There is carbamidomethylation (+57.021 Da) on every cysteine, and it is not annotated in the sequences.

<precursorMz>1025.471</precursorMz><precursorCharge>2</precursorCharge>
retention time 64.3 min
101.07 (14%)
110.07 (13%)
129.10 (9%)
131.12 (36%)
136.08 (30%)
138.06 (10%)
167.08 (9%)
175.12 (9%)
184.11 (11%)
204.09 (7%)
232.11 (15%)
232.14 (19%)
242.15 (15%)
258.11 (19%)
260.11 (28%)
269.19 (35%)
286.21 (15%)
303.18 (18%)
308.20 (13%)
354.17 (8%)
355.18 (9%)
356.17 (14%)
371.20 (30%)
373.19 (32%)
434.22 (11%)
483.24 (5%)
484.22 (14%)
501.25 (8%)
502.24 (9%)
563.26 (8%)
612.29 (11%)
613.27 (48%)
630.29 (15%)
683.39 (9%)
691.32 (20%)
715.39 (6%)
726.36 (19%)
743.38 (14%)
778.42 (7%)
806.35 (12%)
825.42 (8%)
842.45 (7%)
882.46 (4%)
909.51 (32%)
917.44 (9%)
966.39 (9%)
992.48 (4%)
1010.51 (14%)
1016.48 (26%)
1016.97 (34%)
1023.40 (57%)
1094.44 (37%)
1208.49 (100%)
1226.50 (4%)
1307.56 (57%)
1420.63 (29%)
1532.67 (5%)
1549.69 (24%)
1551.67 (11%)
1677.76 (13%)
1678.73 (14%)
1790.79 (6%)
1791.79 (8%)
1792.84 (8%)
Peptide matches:
1. QMLQELVNAGCDQEMAGR: 0.99
Elemental formula: C81H136N26O30S3 | Cleavages seen: 16 of 17 | Protein: Serine/threonine-protein kinase LATS2 (LATS2, Q9NRM7) | Protein's organism: Homo sapiens | Precursor neutral mass: 2048.927 Da | Residues the ladder does not order: Q1-M2
Fragment annotation: 101.07 (a1), 175.12 (y1), 232.11 (a2), 232.14 (y2), 242.15 (internal LQ), 258.11 (internal QE), 260.11 (b2), 303.18 (y3), 355.18 (b3-H2O), 356.17 (b3-NH3), 371.20 (internal LQE), 373.19 (b3), 434.22 (y4), 483.24 (b4-H2O), 484.22 (b4-NH3), 501.25 (b4), 563.26 (y5), 612.29 (b5-H2O), 613.27 (b5-NH3), 630.29 (b5), 691.32 (y6), 726.36 (b6-NH3), 743.38 (b6), 806.35 (y7), 825.42 (b7-NH3), 842.45 (b7), 966.39 (y8), 1010.51 (b9-NH3), 1016.48 (parent-H2O²⁺), 1016.97 (parent-NH3²⁺), 1023.40 (y9), 1094.44 (y10), 1208.49 (y11), 1307.56 (y12), 1420.63 (y13), 1532.67 (y14-NH3), 1549.69 (y14), 1677.76 (y15)

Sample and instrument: Species of origin: Homo sapiens. Sample conditions: extract: whole proteome; method: triplex SILAC (light/medium/heavy), basic reversed-phase fractionation, Q Exactive; silac mix: light lenalidomide 1 uM, medium lenalidomide 10 uM, heavy DMSO; fraction: 02. The proteins had been digested by trypsin. These are HCD spectra.